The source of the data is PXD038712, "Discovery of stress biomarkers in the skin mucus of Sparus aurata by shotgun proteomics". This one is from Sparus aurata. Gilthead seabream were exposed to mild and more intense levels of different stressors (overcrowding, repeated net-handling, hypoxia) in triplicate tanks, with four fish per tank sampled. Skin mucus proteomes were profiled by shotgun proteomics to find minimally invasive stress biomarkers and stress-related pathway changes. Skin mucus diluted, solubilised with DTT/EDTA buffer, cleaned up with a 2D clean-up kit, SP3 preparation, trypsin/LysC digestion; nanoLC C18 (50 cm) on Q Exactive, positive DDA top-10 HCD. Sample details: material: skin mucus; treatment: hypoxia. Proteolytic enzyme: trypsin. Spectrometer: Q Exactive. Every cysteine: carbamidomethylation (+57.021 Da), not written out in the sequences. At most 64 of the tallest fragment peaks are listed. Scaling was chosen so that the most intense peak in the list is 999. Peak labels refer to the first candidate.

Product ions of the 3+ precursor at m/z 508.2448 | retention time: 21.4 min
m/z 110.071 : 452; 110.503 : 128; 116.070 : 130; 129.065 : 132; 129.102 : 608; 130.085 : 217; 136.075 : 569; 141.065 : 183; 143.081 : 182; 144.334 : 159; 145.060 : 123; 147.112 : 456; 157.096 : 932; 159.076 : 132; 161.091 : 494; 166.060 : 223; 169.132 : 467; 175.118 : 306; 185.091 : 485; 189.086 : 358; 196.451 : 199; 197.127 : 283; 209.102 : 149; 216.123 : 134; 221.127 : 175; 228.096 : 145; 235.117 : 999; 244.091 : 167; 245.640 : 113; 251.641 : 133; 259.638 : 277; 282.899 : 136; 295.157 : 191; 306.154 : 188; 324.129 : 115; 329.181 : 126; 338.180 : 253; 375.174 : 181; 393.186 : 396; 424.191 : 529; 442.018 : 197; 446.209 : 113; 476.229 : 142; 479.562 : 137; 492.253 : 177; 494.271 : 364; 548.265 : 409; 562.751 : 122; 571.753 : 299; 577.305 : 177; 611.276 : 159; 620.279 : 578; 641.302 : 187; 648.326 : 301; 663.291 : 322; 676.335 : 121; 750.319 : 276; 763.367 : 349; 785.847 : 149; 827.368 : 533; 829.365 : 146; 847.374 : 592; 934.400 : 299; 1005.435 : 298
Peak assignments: 110.07 (imm H) | 129.10 (y1-H2O) | 130.09 (y1-NH3) | 141.07 (internal-AS-H2O) | 147.11 (y1) | 157.10 (a2) | 159.08 (internal-AS) | 169.13 (internal-PV-CO) | 185.09 (b2) | 197.13 (internal-PV) | 209.10 (internal-HA) | 235.12 (internal-PH) | 244.09 (internal-DQ) | 259.64 (b5++) | 295.16 (b6++) | 306.15 (internal-PHA) | 329.18 (y3-NH3) | 393.19 (internal-PHAS) | 424.19 (y8++) | 548.27 (y5) | 562.75 (y11-H2O++) | 571.75 (y11++) | 611.28 (y12-H2O++) | 620.28 (y12++) | 663.29 (y6) | 676.34 (b7) | 750.32 (y7) | 829.37 (y8-H2O) | 847.37 (y8) | 934.40 (y9) | 1005.44 (y10)
Suggested sequence: SPVPHASPSDSDQAK
Reliability: 99%
Modified residues: none; Chemical formula: C63H99N19O25; Theoretical neutral mass: 1521.7059 Da; Error: +4.3 ppm; Explained intensity: 60%; Backbone bonds with an ion: 10 of 14; From protein: MICAL-like 1a (micall1a, A0A671XRK6); Position in protein: 253-267; Order not fixed by the main ion series: S1-P2, S11-A14